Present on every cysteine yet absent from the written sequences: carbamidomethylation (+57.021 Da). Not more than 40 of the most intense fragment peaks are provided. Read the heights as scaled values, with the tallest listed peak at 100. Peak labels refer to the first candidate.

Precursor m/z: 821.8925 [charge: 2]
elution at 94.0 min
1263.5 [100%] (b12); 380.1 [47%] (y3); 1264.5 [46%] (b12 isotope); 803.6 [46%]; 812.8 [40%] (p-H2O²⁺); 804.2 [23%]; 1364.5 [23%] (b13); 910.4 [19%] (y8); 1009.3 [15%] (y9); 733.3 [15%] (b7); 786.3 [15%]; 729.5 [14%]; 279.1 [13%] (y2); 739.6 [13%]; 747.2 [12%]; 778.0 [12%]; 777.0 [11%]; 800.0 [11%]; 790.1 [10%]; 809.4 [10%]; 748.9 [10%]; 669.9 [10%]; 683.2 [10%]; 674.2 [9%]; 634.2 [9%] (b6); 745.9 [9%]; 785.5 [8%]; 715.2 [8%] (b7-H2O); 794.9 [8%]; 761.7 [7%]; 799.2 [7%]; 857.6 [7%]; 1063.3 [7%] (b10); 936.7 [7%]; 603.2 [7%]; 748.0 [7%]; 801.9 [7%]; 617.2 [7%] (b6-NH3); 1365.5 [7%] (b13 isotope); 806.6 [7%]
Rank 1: FNDSGIVGCLTVTPY (fairly confident)
Modified residues: only the fixed ones | Formula: C73H111N17O24S | Theoretical neutral mass: 1641.7709 Da | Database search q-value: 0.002 | Organism: Escherichia coli | Neutral mass: 1641.770 Da | Peptide ends: one end was not made by the enzyme

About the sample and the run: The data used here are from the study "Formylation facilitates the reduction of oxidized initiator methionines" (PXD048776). The biological material was derived from Escherichia coli. The sample: method: C18 nanoLC, Orbitrap Fusion Lumos, positive mode, DDA CID. Proteins were digested with trypsin. Fragmentation technique: CID. Fragment m/z values are accurate only to about 0.5.